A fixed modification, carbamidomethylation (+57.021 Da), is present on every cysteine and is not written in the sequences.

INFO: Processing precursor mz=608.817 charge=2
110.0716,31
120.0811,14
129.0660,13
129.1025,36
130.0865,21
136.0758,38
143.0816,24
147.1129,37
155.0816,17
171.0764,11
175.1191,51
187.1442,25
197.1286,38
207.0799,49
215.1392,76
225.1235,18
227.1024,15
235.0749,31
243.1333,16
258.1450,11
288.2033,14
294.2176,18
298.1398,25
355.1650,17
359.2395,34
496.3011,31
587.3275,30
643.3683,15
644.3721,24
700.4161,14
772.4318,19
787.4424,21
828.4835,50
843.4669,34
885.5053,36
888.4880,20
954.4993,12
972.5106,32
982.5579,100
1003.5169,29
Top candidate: M[Oxidation]SPGPEQLTLK (confidence 0.90)
Modifications: oxidation on M1; Bond coverage: 4 of 10
Peak annotations: y_1-H2O 129.1025, y_1-NH3 130.0865, y_1 147.1129, b_2-CH4SO 171.0764, a_2 207.0799, b_2 235.0749, y_7 828.4835, y_8 885.5053, y_9 982.5579

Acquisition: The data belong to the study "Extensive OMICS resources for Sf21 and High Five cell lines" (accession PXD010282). The study covers Spodoptera frugiperda and Trichoplusia ni. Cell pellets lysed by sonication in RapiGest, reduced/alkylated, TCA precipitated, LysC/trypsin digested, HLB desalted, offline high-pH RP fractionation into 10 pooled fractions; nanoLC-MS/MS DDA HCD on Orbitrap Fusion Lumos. The proteins had been digested by trypsin. Where isotope peaks gave a fragment's charge, it was converted to its singly charged m/z.